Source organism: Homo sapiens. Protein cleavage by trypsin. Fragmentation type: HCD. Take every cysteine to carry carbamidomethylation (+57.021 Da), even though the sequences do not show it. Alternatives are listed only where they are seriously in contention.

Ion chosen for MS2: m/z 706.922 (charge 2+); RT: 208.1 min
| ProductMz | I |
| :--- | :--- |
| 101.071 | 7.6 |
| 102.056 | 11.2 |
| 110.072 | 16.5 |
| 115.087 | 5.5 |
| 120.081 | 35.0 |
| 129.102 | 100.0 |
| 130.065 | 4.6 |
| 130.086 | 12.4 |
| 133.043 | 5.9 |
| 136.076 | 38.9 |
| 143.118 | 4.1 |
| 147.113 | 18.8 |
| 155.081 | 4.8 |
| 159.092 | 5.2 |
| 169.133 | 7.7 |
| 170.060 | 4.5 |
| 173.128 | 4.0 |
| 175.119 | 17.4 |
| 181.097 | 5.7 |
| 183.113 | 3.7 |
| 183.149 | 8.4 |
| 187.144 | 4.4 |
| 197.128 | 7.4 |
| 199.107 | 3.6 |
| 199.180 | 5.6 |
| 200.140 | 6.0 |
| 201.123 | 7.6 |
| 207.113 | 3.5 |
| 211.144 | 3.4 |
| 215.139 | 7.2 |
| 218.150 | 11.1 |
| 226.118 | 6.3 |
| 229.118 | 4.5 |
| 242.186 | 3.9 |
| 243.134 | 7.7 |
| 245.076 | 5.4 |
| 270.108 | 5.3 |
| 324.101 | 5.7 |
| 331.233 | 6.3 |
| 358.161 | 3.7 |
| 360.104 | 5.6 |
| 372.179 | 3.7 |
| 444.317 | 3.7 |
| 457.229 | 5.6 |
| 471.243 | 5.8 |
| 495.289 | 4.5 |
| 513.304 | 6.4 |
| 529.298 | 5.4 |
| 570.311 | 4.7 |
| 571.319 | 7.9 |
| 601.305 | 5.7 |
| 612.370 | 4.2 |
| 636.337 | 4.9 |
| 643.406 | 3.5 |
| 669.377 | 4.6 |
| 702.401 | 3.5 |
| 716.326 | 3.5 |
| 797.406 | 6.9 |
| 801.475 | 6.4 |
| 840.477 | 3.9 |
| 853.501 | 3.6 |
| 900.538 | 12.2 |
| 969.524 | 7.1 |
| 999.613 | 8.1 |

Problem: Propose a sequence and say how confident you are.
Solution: N(+0.98)GLKVVVEELLAK
P(correct): 99%

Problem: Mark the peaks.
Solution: 147.113 y(1), 218.150 y(2), 331.233 y(3), 444.317 y(4), 702.401 y(6), 801.475 y(7), 900.538 y(8), 999.613 y(9), 513.304 b(5), 612.370 b(6), 840.477 b(8), 969.524 b(9), 129.102 y(1)-H2O, 130.086 y(1)-NH3, 200.140 y(2)-H2O, 201.123 y(2)-NH3, 495.289 b(5)-H2O, 358.161 int. VEE, 372.179 int. EEL, 457.229 int. VVEE, 471.243 int. VEEL, 102.056 imm E

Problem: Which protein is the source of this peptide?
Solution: Serine/threonine-protein phosphatase 6 regulatory ankyrin repeat subunit B (ANKRD44, Q8N8A2), residues 952 to 964.

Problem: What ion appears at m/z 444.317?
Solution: The ion y(4) gives the peak at m/z 444.317; it corresponds to the last 4 residues (LLAK), charge 1+.